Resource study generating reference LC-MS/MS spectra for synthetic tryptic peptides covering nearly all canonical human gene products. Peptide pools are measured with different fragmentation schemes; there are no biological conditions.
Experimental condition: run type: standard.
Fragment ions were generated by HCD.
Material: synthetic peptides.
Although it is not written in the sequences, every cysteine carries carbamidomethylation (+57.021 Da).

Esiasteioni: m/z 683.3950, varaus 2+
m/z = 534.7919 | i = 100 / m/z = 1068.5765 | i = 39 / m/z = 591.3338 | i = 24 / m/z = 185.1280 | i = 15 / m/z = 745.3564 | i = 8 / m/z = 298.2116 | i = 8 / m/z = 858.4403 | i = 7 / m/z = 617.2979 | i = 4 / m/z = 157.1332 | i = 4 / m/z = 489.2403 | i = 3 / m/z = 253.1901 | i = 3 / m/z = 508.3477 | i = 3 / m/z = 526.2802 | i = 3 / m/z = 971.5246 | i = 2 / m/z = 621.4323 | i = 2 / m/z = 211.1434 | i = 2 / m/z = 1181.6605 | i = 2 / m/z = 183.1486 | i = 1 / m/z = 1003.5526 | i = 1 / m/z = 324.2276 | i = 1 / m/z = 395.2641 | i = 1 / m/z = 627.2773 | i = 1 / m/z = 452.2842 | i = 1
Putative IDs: {"ALLPLLQQGQER": 0.99}
Modifications: none; Matched intensity: 98%; Bonds covered: 7 of 11; Order taken from the database: A1-L2, G9-R12
Peak identities:
157.1332 a2
183.1486 int LP-28
185.1280 b2
211.1434 int LP
298.2116 b3
324.2276 int LLP
395.2641 b4
452.2842 int PLLQ
489.2403 y4
508.3477 b5
526.2802 y9-17^2
534.7919 y9^2
591.3338 y10^2
617.2979 y5
621.4323 b6
745.3564 y6
858.4403 y7
971.5246 y8
1068.5765 y9
1181.6605 y10